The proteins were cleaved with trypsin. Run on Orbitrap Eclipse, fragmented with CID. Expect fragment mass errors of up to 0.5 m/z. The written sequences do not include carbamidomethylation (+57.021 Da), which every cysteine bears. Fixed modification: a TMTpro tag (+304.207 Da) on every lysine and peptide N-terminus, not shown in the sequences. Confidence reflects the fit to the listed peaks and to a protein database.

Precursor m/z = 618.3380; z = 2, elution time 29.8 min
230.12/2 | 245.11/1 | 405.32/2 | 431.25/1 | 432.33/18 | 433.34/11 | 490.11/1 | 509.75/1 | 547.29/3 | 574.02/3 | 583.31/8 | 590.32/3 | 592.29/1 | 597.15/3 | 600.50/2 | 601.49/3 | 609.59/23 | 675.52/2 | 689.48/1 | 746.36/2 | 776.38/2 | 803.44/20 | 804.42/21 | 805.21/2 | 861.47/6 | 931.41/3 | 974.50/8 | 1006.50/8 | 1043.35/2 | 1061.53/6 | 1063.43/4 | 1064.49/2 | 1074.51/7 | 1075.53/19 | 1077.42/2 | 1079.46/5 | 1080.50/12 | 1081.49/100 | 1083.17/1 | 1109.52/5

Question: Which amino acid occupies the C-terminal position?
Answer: Arginine (R)

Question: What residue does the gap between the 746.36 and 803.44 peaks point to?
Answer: Difference 57.08, in line with glycine (G) (residue mass 57.02).

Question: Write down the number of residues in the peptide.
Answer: Residue count: 10.

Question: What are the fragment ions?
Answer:
ion	m/z
y(4)+	432.33
y(8)+	746.36
y(9)+ +G	803.44
b(3)+ +QGG	547.29
b(5)+ +AG	675.52
b(6)+ +E	804.42
b(7)+ +G	861.47
b(8)+ +L	974.50
b(9)+ +S	1061.53
y(2)-NH3+	245.11
a(1)+	405.32
a(4)+	590.32
a(6)+	776.38
p-H2O++	609.59

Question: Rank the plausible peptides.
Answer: QGGAGEGLSR (confident)

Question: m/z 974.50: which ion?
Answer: m/z 974.50 is b(8)+: the first 8 residues (QGGAGEGL), charge 1+.